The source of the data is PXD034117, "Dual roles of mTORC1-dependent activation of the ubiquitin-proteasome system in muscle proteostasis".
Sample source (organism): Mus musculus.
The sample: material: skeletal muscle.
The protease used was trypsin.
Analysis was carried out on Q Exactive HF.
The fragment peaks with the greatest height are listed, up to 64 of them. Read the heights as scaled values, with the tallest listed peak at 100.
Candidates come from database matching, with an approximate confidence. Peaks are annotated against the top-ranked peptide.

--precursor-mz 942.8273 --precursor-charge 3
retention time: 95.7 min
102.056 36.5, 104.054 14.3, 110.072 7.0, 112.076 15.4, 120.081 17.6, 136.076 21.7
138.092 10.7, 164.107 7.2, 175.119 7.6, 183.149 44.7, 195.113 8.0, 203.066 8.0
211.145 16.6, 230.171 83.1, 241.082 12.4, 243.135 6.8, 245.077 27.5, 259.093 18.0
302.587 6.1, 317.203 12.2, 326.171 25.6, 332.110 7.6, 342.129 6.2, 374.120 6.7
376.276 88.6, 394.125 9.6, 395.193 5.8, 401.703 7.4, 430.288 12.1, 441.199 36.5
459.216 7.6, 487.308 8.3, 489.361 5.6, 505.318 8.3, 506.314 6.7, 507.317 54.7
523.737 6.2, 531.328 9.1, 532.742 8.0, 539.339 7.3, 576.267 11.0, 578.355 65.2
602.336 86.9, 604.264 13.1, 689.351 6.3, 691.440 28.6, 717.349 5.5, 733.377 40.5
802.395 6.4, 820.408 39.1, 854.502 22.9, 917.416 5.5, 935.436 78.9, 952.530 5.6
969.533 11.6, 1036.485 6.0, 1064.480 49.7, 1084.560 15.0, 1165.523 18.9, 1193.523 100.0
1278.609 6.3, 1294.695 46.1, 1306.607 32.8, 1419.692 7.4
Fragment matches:
imm(E): 102.056
imm(M): 104.054
imm(Y): 136.076
internal LP-CO: 183.149
internal SD: 203.066
internal LP: 211.145
intact tag: 230.171
internal EE-H2O: 241.082
internal EL: 243.135
internal DE: 245.077
internal EE: 259.093
b1: 317.203
internal PID: 326.171
internal SDE: 332.110
internal DEE: 374.120
y1: 376.276
internal DDY: 394.125
b2: 430.288
internal PIDD: 441.199
b3: 487.308
y2: 507.317
y3: 578.355
b4: 602.336
internal PIDDY: 604.264
y4: 691.440
internal PIDDYL: 717.349
b5: 733.377
b6-H2O: 802.395
b6: 820.408
y5: 854.502
b7: 935.436
y6: 969.533
a8: 1036.485
b8: 1064.480
y7: 1084.560
a9: 1165.523
b9: 1193.523
a10: 1278.609
y9: 1294.695
b10: 1306.607
b11: 1419.692
Top candidate: [TMT6plex]-SLGDMSDEELLLPIDDYLAMK[TMT6plex]
Reliability: 0.99
Next best: n/a
Modifications: a TMT 6/10/11-plex tag on the N-terminus and a TMT 6/10/11-plex tag on K21 | Chemical formula: C119[13C]8H206N24[15N]2O41S2 | Monoisotopic mass: 2825.4484 Da | Error: +4.1 ppm | Bonds covered: 19 of 20 | Protein: Titin (Ttn, A2ASS6) | Precursor neutral mass: 2825.460 Da | Order taken from the database: P13-I14